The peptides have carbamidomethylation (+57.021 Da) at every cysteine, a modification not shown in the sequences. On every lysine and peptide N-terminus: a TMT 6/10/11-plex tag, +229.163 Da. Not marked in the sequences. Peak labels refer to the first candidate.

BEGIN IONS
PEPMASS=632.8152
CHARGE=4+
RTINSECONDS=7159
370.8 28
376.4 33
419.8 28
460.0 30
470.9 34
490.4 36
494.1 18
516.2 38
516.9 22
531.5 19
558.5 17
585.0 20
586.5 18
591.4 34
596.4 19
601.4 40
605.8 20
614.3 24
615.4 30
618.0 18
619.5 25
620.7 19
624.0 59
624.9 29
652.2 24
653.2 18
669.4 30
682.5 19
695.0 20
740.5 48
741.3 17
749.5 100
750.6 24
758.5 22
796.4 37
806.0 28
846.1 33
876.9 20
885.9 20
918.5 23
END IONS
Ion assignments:
376.4 → y1
419.8 → y5++
490.4 → y2
586.5 → b3
591.4 → y3
669.4 → y10++ or b4-H2O
682.5 → b10++
749.5 → y11++
758.5 → b5
796.4 → b12++
806.0 → y12++
846.1 → b13++
885.9 → y13++
918.5 → b6
Possible sequences: {"VCPTACICATDIVSCTNK": 0.99}
Mods: only the fixed ones; Molecular formula: C98[13C]8H180N26[15N]2O34S4; Precursor mass error: +0.3 ppm; Matched intensity: 40%; Backbone bonds with an ion: 10 of 17; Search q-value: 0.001; Measured neutral mass: 2527.232 Da

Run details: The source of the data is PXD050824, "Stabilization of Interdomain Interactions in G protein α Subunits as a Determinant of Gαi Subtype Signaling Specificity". The sample was obtained from Homo sapiens. Peptides were generated by digestion with trypsin. Note that the data were acquired on Orbitrap Fusion with CID fragmentation. The fragment scans are low resolution (about ±0.5 m/z).